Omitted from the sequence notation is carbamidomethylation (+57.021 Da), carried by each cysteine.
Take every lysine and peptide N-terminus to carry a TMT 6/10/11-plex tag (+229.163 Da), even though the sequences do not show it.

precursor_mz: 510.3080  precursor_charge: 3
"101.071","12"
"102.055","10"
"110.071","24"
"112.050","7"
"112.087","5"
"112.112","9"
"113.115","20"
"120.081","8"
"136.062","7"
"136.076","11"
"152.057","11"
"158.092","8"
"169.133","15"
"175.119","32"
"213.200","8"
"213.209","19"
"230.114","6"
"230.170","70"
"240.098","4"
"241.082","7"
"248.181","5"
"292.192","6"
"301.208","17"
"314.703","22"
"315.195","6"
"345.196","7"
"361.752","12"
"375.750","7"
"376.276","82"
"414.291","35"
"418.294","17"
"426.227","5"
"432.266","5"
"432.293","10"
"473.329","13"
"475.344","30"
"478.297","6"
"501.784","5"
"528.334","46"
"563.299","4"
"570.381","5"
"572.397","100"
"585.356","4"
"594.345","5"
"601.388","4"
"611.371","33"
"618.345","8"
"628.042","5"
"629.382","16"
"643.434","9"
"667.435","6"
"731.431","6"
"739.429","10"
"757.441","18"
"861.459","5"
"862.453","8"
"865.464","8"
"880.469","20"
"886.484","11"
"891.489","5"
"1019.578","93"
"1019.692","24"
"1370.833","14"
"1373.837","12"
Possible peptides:
  AINTQEAPVK (99%)
Modifications: only the fixed ones
Calculated monoisotopic mass: 1527.9026 Da
Cleavages seen: 9 of 9
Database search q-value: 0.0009
Observed mass: 1527.902 Da
Residues the ladder does not order: none
Peak identities: 376.276 (y1 +K), 475.344 (y2 +V), 572.397 (y3 +P), 643.434 (y4 +A), 301.208 (b1 +A), 414.291 (b2 +I), 528.334 (b3 +N), 629.382 (b4 +T), 757.441 (b5 +Q), 886.484 (b6 +E), 611.371 (b4-H2O), 739.429 (b5-H2O), 601.388 (a4), 101.071 (imm. Q), 102.055 (imm. E), 230.170 (intact tag)

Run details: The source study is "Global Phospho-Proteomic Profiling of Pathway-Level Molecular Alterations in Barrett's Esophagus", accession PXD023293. Source species: Homo sapiens. Sample conditions: material: esophageal biopsy; multiplexed: Barrett's esophagus, paired adjacent normal and non-Barrett's control biopsies. Digest: trypsin. Spectra from Q Exactive HF-X. Peaks come from MaxQuant's processed lists, in which most multiply charged fragments are given as 1+.